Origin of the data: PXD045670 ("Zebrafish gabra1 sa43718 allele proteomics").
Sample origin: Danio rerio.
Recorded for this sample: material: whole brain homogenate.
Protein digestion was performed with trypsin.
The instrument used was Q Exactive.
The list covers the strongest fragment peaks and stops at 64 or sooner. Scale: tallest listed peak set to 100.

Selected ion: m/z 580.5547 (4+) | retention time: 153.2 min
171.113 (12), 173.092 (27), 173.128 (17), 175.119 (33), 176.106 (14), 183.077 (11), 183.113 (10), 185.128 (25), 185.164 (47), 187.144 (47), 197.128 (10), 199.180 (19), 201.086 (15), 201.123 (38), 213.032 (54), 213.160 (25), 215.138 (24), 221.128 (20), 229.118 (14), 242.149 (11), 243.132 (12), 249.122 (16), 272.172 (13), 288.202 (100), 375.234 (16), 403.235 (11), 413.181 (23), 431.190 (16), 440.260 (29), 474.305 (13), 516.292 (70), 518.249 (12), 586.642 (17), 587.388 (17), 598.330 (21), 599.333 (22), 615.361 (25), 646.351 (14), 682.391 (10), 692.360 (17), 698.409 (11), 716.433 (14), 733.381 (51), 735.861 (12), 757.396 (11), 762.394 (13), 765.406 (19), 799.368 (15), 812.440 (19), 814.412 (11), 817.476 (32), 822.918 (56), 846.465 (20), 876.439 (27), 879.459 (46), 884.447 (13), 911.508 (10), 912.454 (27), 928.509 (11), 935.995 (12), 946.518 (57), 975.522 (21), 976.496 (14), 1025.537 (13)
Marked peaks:
| m/z | ion |
|---|---|
| 175.12 | y1 +R |
| 288.20 | y2 +L |
| 646.35 | y5 +KDD |
| 733.38 | y6 +S |
| 846.47 | y7 +I |
| 765.41 | y13²⁺ |
| 822.92 | y14²⁺ +D |
| 879.46 | y15²⁺ +I |
| 586.64 | y15³⁺ |
| 936.00 | y16²⁺ +I |
| 201.09 | b2 +EA |
| 814.41 | y14-NH3²⁺ |
| 183.08 | b2-H2O |
| 431.19 | b4-H2O |
| 173.09 | a2 |
Top hit: EAFTIIDQNRDGIISKDDLR (almost certain)
Modifications: none | Calculated mass: 2318.1866 Da | Measured neutral mass: 2318.190 Da | Order not fixed by the main ion series: E1-A2, F3-T4, Q8-I13, K16-D18
Probably mixed in: VLETELVSLR (2+), giving b2 213.16, y3 375.23, y4 474.31, y5 587.39, y6 716.43, y7 817.48, y8 946.52